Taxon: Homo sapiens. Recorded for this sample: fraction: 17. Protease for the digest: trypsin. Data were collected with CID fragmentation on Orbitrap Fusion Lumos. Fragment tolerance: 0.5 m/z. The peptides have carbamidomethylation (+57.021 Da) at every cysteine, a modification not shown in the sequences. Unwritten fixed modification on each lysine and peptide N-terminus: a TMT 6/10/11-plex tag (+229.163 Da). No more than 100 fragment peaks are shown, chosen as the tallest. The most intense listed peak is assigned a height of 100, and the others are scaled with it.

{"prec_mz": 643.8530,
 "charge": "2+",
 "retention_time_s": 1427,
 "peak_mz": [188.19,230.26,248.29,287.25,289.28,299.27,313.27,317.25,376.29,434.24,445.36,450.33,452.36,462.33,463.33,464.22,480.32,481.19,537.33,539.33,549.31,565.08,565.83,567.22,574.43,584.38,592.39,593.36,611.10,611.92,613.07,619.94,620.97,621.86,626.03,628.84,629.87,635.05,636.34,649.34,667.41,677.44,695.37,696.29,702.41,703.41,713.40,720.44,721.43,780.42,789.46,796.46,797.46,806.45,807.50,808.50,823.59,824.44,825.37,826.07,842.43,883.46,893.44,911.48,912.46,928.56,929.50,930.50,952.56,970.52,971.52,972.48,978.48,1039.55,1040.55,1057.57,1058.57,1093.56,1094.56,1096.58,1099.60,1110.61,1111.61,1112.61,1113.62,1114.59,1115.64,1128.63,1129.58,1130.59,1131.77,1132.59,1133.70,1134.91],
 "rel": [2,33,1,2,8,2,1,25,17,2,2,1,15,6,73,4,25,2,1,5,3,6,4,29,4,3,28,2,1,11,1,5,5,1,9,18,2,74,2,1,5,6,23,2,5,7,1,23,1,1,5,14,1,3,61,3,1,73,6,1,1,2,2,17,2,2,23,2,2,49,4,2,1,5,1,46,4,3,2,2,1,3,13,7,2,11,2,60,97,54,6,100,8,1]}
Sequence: SYSQESK (0.99)
Modified residues: only the fixed ones
Monoisotopic mass: 1285.6920 Da
Error: -0.4 ppm
Backbone bonds with an ion: 6 of 6
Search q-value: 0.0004
Taxon: Homo sapiens
Fragment assignments:
y1: 376.29
y2: 463.33
y3: 592.39
y4: 720.44
y5: 807.50
y6: 970.52
b1: 317.25
b2: 480.32
b3: 567.22
b4: 695.37
b5: 824.44
b6: 911.48
y2-18: 445.36
y3-18: 574.43
y4-18: 702.41
y4-17: 703.41
y5-18: 789.46
b2-18: 462.33
b3-18: 549.31
b4-18: 677.44
b5-18: 806.45
b6-18: 893.44
a1: 289.28
a2: 452.36
a3: 539.33
a4: 667.41
a5: 796.46
a6: 883.46
p-18^2: 635.05
y2 13C: 464.22
b2 13C: 481.19
y3 13C: 593.36
b4 13C: 696.29
y4 13C: 721.43
y5 13C: 808.50
b5 13C: 825.37
b6 13C: 912.46
y6 13C: 971.52